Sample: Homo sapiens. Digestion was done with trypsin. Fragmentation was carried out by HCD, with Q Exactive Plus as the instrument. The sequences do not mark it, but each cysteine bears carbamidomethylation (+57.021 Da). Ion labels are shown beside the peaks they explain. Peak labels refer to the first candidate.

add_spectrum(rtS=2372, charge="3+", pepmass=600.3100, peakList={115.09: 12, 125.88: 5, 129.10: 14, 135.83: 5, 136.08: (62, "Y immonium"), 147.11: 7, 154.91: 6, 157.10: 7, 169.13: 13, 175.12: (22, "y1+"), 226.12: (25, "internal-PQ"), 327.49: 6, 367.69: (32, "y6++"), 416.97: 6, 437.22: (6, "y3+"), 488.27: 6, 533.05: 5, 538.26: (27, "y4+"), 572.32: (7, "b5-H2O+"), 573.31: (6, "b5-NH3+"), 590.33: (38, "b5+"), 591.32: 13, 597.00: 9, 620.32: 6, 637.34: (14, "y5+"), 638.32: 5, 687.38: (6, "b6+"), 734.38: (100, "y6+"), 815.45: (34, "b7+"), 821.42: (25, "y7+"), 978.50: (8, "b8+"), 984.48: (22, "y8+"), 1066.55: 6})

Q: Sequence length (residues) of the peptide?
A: Length: 15 residues.

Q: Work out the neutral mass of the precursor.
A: 1797.908 Da, i.e. (m/z − 1.00728) × 3.

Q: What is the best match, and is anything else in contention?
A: KFNSLPQYSPVTFDR
Posterior probability: 0.99

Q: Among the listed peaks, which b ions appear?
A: b5, b6, b7 and b8.

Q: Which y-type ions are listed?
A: y1, y3, y4, y5, y6, y7 and y8.

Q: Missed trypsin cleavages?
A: Cleavage was missed after K1, for a total of 1.